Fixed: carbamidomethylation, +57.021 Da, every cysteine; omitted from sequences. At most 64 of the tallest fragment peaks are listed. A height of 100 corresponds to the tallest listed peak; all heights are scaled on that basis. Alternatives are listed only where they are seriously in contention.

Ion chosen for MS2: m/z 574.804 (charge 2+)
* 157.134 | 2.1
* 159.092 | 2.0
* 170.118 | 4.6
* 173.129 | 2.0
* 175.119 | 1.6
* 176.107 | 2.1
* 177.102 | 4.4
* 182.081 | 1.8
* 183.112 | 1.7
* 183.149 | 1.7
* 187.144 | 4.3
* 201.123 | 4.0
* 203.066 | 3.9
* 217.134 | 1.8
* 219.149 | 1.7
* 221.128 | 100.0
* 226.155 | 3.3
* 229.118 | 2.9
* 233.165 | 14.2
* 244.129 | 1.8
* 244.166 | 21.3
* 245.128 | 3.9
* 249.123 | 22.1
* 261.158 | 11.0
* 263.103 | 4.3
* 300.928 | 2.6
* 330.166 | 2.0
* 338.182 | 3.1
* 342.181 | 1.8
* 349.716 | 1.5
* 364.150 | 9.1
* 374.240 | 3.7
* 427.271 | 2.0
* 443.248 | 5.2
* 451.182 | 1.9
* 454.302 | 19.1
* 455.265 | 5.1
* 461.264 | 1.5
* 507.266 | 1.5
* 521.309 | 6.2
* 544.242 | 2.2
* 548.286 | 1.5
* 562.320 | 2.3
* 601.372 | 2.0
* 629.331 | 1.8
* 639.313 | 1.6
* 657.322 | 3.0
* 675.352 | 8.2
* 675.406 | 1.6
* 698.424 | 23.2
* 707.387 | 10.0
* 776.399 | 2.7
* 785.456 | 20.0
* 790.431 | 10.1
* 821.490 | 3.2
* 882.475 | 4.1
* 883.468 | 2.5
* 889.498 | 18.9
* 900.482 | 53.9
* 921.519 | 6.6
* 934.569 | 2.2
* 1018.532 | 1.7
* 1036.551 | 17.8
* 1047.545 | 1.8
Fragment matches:
203.066	internal DS
217.134	internal PF-CO
221.128	a2
226.155	y2-H2O
244.166	y2
245.128	internal PF
249.123	b2
263.103	internal FD
342.181	internal PFP
349.716	y6++
364.150	b3
451.182	b4
454.302	y4
455.265	internal PFPL
601.372	y5
698.424	y6
785.456	y7
882.475	y8-H2O
900.482	y8
1047.545	y9
ID: TFDSPFPLPK (confident, 99%)
Chemical formula: C56H81N11O15 | Theoretical neutral mass: 1147.5914 Da | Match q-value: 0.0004 | Order taken from the database: P7-L8, P9-K10
Looks chimeric with: TIVLHSVAILPAFQGR/3 at m/z 574.67, with y1 175.119, y4 507.266, y6 675.352, b8 821.490, b9 934.569

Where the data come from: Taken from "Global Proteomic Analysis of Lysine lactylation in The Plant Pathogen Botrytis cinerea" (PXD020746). Proteome-wide survey of lysine lactylation in the necrotrophic plant pathogen Botrytis cinerea. Mycelial proteins from a pooled set of cultures were digested, lactylated peptides were enriched with a pan anti-lactyllysine antibody and identified by LC-MS/MS; there is no comparison between conditions. Conditions of this sample: organism: Botrytis cinerea; strain: B05.10; material: mycelium; genotype: wild type; medium: YEPD; extract: anti-lactyllysine enriched tryptic peptides. The proteins underwent trypsin digestion. Instrument: Q Exactive HF; fragmentation: HCD.